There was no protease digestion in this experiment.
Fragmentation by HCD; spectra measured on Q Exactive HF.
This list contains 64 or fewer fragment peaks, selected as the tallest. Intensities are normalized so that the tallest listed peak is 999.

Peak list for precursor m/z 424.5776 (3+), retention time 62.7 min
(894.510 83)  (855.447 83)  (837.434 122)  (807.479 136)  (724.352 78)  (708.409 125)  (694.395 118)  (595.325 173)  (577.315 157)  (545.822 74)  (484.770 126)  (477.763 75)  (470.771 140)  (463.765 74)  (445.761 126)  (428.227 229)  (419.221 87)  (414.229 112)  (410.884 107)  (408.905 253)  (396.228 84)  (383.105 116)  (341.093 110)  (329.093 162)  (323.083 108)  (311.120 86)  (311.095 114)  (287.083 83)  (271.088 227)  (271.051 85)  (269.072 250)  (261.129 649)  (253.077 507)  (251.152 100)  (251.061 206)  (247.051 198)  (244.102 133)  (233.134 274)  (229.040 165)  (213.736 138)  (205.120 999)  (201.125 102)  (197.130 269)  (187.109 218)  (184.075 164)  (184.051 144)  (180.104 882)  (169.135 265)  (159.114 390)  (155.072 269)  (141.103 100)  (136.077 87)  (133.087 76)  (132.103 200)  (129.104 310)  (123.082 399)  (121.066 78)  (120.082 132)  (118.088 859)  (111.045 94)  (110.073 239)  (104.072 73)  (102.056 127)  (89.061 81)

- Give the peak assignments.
  y2+ (205.120), y1+ (118.088), b2+ (261.129), a2+ (233.134), b2-CH4SO+ (197.130), immonium H (110.073), b7++ (428.227), y2-H2O+ (187.109), immonium E (102.056), b8++ (484.770), b7-H2O+ (837.434), b7-H2O++ (419.221), b7+ (855.447)

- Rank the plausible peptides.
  {"IM[+15.9949]LSEKHLVSV": "firm"}

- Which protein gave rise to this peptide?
  BTB/POZ domain-containing protein KCTD3 (KCTD3, Q9Y597), residues 427 to 437.

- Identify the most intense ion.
  m/z 205.120: y2+, the last 2 residues (SV), charge 1+.

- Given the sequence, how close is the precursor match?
  Error in ppm: +12.1 (calculated m/z 424.5724).